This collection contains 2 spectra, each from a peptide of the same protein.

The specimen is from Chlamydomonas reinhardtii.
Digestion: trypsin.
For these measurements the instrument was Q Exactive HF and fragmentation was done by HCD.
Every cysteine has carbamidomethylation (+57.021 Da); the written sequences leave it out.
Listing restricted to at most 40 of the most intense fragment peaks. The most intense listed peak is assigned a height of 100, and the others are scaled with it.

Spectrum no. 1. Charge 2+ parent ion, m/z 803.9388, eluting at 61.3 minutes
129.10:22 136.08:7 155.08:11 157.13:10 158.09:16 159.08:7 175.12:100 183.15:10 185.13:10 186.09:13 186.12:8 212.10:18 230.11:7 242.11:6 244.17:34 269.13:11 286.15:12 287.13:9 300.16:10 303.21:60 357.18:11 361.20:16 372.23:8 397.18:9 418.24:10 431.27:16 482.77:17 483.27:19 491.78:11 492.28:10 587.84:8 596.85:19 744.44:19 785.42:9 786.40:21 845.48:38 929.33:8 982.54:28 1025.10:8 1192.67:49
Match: GAGGATPLHTALEAGKR, 0.99
Assigned peaks:
mz,ion
175.12,y1 +R
303.21,y2 +K
431.27,y4 +AG
744.44,y7 +ALE
845.48,y8 +T
982.54,y9 +H
491.78,y9 2+
1192.67,y11 +PL
596.85,y11 2+
186.09,b3 +GAG
482.77,y9-H2O 2+
587.84,y11-H2O 2+
397.18,b6-H2O
158.09,a3
157.13,int(AL-CO)
185.13,int(AL)
186.12,int(GK)
212.10,int(GAT-H2O)
230.11,int(GAT)
287.13,int(GGAT)
483.27,y9-H2O 2+ M+1

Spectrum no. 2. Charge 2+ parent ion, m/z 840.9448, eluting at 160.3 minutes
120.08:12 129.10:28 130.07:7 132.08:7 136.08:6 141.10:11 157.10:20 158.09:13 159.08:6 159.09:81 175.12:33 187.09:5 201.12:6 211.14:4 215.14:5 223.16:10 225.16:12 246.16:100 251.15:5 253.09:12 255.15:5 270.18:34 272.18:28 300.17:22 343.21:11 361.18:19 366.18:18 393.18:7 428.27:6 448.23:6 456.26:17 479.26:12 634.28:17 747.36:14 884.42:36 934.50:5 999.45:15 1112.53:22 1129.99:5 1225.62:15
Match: GVLWILDHISADDAR, 0.99
Assigned peaks:
mz,ion
175.12,y1 +R
246.16,y2 +A
361.18,y3 +D
634.28,y6 +SAD
747.36,y7 +I
884.42,y8 +H
999.45,y9 +D
1112.53,y10 +L
1225.62,y11 +I
157.10,b2 +GV
270.18,b3 +L
456.26,b4 +W
934.50,b8
158.09,y1-NH3
129.10,a2
428.27,a4
159.08,int(SA)
201.12,int(IS)
223.16,int(HI-CO)
251.15,int(HI)
253.09,int(DH)
272.18,int(LW-CO)
300.17,int(LW)
366.18,int(LDH)
479.26,int(ILDH)
159.09,Imm-W

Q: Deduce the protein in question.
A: Flagellar associated protein (CHLRE_14g614850v5, A0A2K3CXH6).